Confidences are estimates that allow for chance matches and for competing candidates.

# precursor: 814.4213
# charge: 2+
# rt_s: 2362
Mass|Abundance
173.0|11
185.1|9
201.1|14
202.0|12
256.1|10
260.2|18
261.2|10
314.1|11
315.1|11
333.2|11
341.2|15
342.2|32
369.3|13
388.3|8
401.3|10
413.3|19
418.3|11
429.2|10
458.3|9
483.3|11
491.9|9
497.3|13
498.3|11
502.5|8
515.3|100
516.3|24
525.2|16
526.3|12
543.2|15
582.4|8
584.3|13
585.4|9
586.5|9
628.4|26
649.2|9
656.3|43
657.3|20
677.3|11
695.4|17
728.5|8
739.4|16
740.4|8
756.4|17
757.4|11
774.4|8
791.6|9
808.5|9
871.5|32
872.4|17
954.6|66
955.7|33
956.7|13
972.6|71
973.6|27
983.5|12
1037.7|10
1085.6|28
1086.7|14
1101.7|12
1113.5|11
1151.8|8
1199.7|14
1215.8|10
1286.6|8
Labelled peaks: {"260.2": "y2+ +IK", "418.3": "y4+ +SA", "515.3": "y5+ +P", "628.4": "y6+ +L", "756.4": "y7+ +Q", "871.5": "y8+ +D", "972.6": "y9+ +T", "1085.6": "y10+ +L", "1199.7": "y11+ +N", "1286.6": "y12+ +S", "342.2": "b3+ +(pyro)-QVM", "429.2": "b4+ +S", "543.2": "b5+ +N", "656.3": "b6+ +L", "1113.5": "b10+", "497.3": "y5-H2O+", "525.2": "b5-H2O+", "983.5": "b9-NH3+", "314.1": "a3+", "401.3": "y4-NH3+ or a4+", "739.4": "y7-NH3+ or b7-H2O+", "516.3": "y5+ isotope", "657.3": "b6+ isotope", "973.6": "y9+ isotope", "1086.7": "y10+ isotope"}
Sequence: (pyro)-QVMSNLTDQLPSAIK
Match probability: 99%
Other contenders: n/a
PTMs: cyclisation to pyroglutamate on the N-terminus; Precursor mass error: -0.4 ppm; Intensity explained: 54%; Backbone bonds with an ion: 10 of 14; Neutral mass: 1626.828 Da; Stretches of unproven order: Q1-M3, S12-A13, I14-K15

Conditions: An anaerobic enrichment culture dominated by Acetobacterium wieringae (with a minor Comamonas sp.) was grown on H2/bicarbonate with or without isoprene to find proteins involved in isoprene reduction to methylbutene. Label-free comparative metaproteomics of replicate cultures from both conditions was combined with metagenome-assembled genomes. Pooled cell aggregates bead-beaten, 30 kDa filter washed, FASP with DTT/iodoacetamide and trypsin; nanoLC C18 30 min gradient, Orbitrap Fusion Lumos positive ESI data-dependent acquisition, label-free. Proteins were cut into peptides with trypsin. Acquired on Orbitrap Fusion Lumos with HCD. Fragment masses are of low resolution, good to about 0.5 m/z.